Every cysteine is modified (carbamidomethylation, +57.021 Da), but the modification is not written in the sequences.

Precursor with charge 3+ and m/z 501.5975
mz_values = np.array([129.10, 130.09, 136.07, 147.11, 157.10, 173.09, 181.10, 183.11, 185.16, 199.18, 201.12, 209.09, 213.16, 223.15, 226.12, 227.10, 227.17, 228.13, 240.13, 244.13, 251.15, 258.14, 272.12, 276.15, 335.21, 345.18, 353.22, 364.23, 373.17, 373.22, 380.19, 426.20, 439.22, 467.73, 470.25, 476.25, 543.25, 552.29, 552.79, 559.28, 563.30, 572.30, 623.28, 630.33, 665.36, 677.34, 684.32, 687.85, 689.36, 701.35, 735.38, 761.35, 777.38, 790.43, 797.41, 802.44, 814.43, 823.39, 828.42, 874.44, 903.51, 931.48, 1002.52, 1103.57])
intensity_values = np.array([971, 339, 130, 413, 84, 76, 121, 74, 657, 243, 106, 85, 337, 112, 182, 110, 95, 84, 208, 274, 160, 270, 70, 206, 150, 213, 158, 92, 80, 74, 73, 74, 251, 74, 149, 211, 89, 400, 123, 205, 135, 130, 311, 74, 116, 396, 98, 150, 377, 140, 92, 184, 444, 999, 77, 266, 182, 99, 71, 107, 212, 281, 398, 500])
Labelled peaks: 147.11 (y1+ +K) | 276.15 (y2+ +E) | 439.22 (y3+ +Y) | 552.29 (y4+ +L) | 689.36 (y5+ +H) | 345.18 (y5++) | 802.44 (y6+ +L) | 931.48 (y7+ +E) | 1002.52 (y8+ +A) | 1103.57 (y9+ +T) | 630.33 (y11++ +GV) | 687.85 (y12++ +N[+0.9840]) | 244.13 (b2+ +KN[+0.9840]) | 572.30 (b6+) | 701.35 (b7+ +E) | 814.43 (b8+ +L) | 476.25 (b9++ +H) | 129.10 (y1-H2O+) | 130.09 (y1-NH3+) | 258.14 (y2-H2O+) | 226.12 (b2-H2O+) | 227.10 (b2-NH3+) | 684.32 (b7-NH3+) | 797.41 (b8-NH3+) | 467.73 (b9-NH3++) | 157.10 (internal-GV) | 173.09 (internal-TA) | 183.11 (internal-VT-H2O) | 201.12 (internal-VT) | 223.15 (internal-LH-CO) | 251.15 (internal-LH) | 272.12 (internal-N[+0.9840]GV) | 364.23 (internal-LHL) | 373.17 (internal-N[+0.9840]GVT) | 380.19 (internal-ELH) | 543.25 (internal-HLYE) | 136.07 (imm. Y)
Proposed sequence: KN[+0.9840]GVTAELHLYEK
How sure: almost certain, 99%
Not ruled out: none
PTMs: deamidation on N2; Molecular formula: C67H107N17O22; Calculated mass: 1501.7777 Da; Error: -4.6 ppm; Bond coverage: 11 of 12; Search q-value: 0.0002; Protein's organism: Flavobacterium johnsoniae

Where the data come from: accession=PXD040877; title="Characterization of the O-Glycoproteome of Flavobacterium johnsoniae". The biological source of the sample is Flavobacterium johnsoniae UW101. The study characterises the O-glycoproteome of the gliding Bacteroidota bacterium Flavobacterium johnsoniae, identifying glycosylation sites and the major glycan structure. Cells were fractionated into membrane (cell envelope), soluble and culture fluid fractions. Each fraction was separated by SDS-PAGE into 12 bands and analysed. Experimental condition: strain: UW101; material: soluble fraction; extract: SDS-PAGE gel bands, trypsin digest. The peptides come from proteins digested with trypsin. The instrument in this experiment was Orbitrap Fusion Lumos.